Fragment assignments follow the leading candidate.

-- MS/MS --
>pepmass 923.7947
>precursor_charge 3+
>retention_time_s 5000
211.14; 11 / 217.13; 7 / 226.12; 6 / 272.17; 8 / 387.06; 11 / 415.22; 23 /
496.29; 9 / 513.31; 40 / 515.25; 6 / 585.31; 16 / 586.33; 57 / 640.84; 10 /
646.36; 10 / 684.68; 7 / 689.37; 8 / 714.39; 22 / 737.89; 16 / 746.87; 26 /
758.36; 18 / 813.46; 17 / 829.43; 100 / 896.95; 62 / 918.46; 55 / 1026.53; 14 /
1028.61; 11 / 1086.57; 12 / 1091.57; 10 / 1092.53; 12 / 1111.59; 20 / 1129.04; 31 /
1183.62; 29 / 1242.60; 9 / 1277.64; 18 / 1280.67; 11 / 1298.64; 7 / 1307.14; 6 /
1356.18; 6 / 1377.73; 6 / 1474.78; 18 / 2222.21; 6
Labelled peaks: 896.95 is b(15)^2+ | 513.31 is y(4) | 1129.04 is b(19)^2+ | 746.87 is y(12)^2+ | 1277.64 is b(11) | 1091.57 is b(9) | 496.29 is y(4)-17 | 1307.14 is y(22)^2+ | 226.12 is internal PQ
Best match: RTTYLVLDEADRMLDMGFEPQIR
Estimated confidence: good
Also possible: -
Modifications: none
Chemical formula: C120H193N33O38S2
Calculated mass: 2768.3626 Da
Matched intensity: 27%
Bond coverage: 5 of 22
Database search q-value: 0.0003
Protein: Probable ATP-dependent RNA helicase DDX5 (Ddx5, Q61656)
Residues: 241-263
Taxon: Mus musculus
Precursor neutral mass: 2768.362 Da
Probable second peptide in the scan: AVPIPPHPIYIPPSMMEHTLPPPPSGLPFNAQPR, 4+, precursor 924.74. Ions: 272.17 is y(2) | 585.31 is y(5) | 829.43 is y(7) | 1086.57 is y(10) | 1183.62 is y(11) | 1377.73 is y(13) | 1474.78 is y(14)

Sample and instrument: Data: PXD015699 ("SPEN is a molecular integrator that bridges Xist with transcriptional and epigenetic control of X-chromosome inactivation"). Sample: Mus musculus. The sample: material: nuclear extract; extract: GFP-trap immunoprecipitate. Digested with trypsin. Instrument: Q Exactive HF-X (fragmentation by HCD).